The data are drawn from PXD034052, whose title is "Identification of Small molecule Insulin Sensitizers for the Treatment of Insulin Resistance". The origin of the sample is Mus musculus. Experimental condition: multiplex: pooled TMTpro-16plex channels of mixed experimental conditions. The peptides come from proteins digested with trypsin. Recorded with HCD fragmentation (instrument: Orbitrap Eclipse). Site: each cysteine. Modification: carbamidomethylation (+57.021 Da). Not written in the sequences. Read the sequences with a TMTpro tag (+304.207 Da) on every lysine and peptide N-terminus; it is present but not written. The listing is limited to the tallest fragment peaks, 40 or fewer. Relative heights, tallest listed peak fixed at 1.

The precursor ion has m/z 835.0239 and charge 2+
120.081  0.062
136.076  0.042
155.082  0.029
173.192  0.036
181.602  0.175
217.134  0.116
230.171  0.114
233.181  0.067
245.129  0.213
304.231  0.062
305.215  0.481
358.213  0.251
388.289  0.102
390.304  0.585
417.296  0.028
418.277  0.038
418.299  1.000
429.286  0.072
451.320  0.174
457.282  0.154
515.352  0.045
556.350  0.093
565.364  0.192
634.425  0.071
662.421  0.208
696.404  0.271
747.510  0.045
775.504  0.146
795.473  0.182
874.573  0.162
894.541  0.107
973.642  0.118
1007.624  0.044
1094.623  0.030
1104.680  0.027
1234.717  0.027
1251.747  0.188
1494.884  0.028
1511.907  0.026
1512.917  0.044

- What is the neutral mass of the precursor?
  Evaluating 2 × (m/z − 1.00728) gives 1668.033 Da.

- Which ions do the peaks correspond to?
  451.320 is y1 +K, 565.364 is y2 +N, 696.404 is y3 +M, 795.473 is y4 +V, 894.541 is y5 +V, 1007.624 is y6 +I, 1251.747 is y8 +PF, 418.299 is b1 +L, 515.352 is b2 +P, 662.421 is b3 +F, 775.504 is b4 +I, 874.573 is b5 +V, 973.642 is b6 +V, 1104.680 is b7 +M, 1234.717 is y8-NH3, 390.304 is a1, 634.425 is a3, 747.510 is a4, 217.134 is internal PF-CO, 245.129 is internal PF, 358.213 is internal PFI, 457.282 is internal PFIV, 556.350 is internal PFIVV, 120.081 is F immonium, 305.215 is tag ion

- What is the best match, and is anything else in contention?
  LPFIVVMNK (near certain, 99%)

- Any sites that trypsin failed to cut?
  Missed cleavages: none.

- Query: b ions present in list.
  b1, b2, b3, b4, b5, b6 and b7.